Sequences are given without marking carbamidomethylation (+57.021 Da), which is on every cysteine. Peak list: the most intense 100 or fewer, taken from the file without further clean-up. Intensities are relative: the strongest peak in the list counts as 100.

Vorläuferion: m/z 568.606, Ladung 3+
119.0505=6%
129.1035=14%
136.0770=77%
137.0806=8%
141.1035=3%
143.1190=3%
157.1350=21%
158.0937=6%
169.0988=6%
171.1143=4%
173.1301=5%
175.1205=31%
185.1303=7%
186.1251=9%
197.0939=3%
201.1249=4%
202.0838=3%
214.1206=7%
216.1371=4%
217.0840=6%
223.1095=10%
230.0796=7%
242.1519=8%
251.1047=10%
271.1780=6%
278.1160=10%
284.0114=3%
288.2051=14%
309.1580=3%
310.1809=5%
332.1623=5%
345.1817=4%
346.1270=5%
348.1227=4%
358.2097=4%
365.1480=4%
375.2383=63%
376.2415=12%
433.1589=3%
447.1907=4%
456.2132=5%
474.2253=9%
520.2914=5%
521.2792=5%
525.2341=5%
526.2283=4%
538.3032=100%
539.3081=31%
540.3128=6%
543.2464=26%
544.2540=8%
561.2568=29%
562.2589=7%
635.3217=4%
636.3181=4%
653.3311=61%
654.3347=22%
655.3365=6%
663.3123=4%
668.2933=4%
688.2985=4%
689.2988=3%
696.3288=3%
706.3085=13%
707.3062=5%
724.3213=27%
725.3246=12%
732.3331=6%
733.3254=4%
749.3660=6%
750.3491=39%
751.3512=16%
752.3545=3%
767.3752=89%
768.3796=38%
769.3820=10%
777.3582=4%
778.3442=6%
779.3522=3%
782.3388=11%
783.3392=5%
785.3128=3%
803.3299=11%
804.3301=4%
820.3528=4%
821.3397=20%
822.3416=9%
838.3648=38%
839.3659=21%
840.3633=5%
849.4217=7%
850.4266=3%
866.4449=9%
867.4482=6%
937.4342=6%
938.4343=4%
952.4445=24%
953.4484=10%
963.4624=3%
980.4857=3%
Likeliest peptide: KSEESYNVNDYSLR, near certain
Modifications: none
Calculated mass: 1702.7798 Da
Explained intensity: 82%
Assigned peaks:
m/z 538.3032: y4
m/z 767.3752: y6
m/z 136.0770: immonium Y
m/z 375.2383: y3
m/z 653.3311: y5
m/z 750.3491: y6-NH3
m/z 838.3648: b7
m/z 768.3796: y6 isotope
m/z 175.1205: y1
m/z 539.3081: y4 isotope
m/z 561.2568: b5
m/z 724.3213: b6
m/z 543.2464: b5-H2O
m/z 654.3347: y5 isotope
m/z 839.3659: b7 isotope
m/z 821.3397: b7-NH3
m/z 751.3512: y6-NH3 isotope
m/z 288.2051: y2
m/z 706.3085: b6-H2O
m/z 376.2415: y3 isotope
m/z 725.3246: b6 isotope
m/z 278.1160: int(YN)
m/z 251.1047: int(SY)
m/z 223.1095: int(SY-CO)
m/z 769.3820: y6 2nd isotope
m/z 866.4449: y7
m/z 822.3416: b7-NH3 isotope
m/z 474.2253: b4
m/z 186.1251: int(NV-CO)
m/z 544.2540: b5-H2O isotope
m/z 137.0806: immonium Y isotope
m/z 214.1206: int(NV)
m/z 230.0796: int(ND)
m/z 562.2589: b5 isotope
m/z 849.4217: y7-NH3
m/z 217.0840: int(SE)
m/z 937.4342: b8
m/z 867.4482: y7 isotope
m/z 540.3128: y4 2nd isotope
m/z 749.3660: y6-H2O
m/z 271.1780: y2-NH3
m/z 655.3365: y5 2nd isotope
m/z 158.0937: y1-NH3
m/z 173.1301: int(SL-CO)
m/z 840.3633: b7 2nd isotope
m/z 707.3062: b6-H2O isotope
m/z 456.2132: b4-H2O
m/z 346.1270: int(SEE)
m/z 521.2792: y4-NH3
m/z 520.2914: y4-H2O
m/z 216.1371: b2
m/z 820.3528: b7-H2O
m/z 635.3217: y5-H2O
m/z 201.1249: int(SL)
m/z 365.1480: int(SYN)
m/z 358.2097: y3-NH3
m/z 938.4343: b8 isotope
m/z 345.1817: b3
m/z 980.4857: y8
m/z 963.4624: y8-NH3
m/z 202.0838: int(ND-CO)
m/z 850.4266: y7-NH3 isotope
m/z 752.3545: y6-NH3 2nd isotope
m/z 433.1589: int(SEES)
m/z 696.3288: a6

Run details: Organism: Homo sapiens. Protein cleavage by trypsin. Peptide fragmentation: HCD.